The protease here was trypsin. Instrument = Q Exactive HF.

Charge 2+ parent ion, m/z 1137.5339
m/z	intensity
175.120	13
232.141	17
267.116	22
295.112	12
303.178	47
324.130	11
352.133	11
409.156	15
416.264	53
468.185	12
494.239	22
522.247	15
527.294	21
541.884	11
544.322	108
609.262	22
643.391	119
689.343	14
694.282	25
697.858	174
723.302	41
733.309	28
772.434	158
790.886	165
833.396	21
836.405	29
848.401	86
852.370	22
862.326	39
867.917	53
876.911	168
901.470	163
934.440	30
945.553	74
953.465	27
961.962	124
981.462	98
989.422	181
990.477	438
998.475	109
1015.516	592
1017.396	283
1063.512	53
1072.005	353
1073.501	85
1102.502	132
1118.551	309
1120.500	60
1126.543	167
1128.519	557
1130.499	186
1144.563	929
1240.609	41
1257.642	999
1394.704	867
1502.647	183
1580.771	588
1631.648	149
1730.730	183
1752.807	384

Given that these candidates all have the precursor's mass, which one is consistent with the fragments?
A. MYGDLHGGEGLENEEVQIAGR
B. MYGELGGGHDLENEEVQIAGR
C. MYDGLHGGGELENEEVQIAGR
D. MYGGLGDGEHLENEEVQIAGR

Answer: D
Series b and y, matched ions: 21 for A, 21 for B, 19 for C and 29 for D.

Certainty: secure, 99%
Identified fragments: y1 175.120, y2 232.141, a2 267.116, b2 295.112, y3 303.178, int GEH 324.130, b3 352.133, b4 409.156, y4 416.264, int HLEN 494.239, b5 522.247, y5-NH3 527.294, y5 544.322, y6 643.391, y12-NH3 2+ 689.343, b7 694.282, y12 2+ 697.858, b8-H2O 733.309, y7 772.434, y14 2+ 790.886, y15 2+ 848.401, y16-H2O 2+ 867.917, y16 2+ 876.911, y8 901.470, y18-NH3 2+ 953.465, y18 2+ 961.962, y19-H2O 2+ 981.462, y19 2+ 990.477, y9 1015.516, y20 2+ 1072.005, a11 1102.502, y10-H2O 1126.543, precursor-H2O 2+ 1128.519, b11 1130.499, y10 1144.563, y11-NH3 1240.609, y11 1257.642, y12 1394.704, y14 1580.771, b15 1631.648, b16 1730.730, y16 1752.807